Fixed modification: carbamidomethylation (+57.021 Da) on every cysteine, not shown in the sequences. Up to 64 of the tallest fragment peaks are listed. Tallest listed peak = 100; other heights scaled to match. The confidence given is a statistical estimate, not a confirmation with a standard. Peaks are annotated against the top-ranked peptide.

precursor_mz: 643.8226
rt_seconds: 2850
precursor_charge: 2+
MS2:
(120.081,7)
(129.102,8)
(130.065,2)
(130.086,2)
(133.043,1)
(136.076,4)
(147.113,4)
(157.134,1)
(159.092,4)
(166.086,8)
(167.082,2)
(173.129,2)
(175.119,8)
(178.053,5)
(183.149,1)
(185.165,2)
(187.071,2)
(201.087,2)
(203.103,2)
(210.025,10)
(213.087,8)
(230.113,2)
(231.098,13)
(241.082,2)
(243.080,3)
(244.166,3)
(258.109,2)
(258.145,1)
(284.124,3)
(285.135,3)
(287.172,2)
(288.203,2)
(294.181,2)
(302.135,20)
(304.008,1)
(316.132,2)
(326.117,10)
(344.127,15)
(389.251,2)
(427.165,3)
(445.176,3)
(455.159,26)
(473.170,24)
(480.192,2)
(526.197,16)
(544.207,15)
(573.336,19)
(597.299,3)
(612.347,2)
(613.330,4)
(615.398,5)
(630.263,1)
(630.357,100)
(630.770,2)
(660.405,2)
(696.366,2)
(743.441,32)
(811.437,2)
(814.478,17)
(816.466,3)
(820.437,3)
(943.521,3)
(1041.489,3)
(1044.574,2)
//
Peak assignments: 175.119 [y1 +R] | 288.203 [y2 +I] | 389.251 [y3 +T] | 573.336 [y5 +PS] | 630.357 [y6 +G] | 743.441 [y7 +I] | 814.478 [y8 +A] | 943.521 [y9 +E] | 1044.574 [y10 +T] | 243.080 [b2 +[Gln->pyro-Glu]-QM] | 344.127 [b3 +T] | 473.170 [b4 +E] | 544.207 [b5 +A] | 612.347 [y6-H2O] | 613.330 [y6-NH3] | 326.117 [b3-H2O] | 455.159 [b4-H2O] | 526.197 [b5-H2O] | 316.132 [a3] | 445.176 [a4] | 201.087 [internal EA] | 203.103 [internal TE-CO] | 213.087 [internal TE-H2O] | 231.098 [internal TE] | 284.124 [internal TEA-H2O] | 302.135 [internal TEA]
Interpretation: [Gln->pyro-Glu]-QMTEAIGPSTIR (prob. 0.99)
Mods: cyclisation to pyroglutamate on the N-terminus
Molecular formula: C54H91N15O19S
Mass error: -2.3 ppm
Share of listed intensity explained: 75%
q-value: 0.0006
From protein: Major vault protein (MVP, Q14764)

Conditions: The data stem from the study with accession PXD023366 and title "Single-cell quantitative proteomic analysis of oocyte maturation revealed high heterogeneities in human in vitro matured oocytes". Organism(s): Homo sapiens. For digestion, trypsin was used. Instrument and fragmentation method: Q Exactive HF, HCD.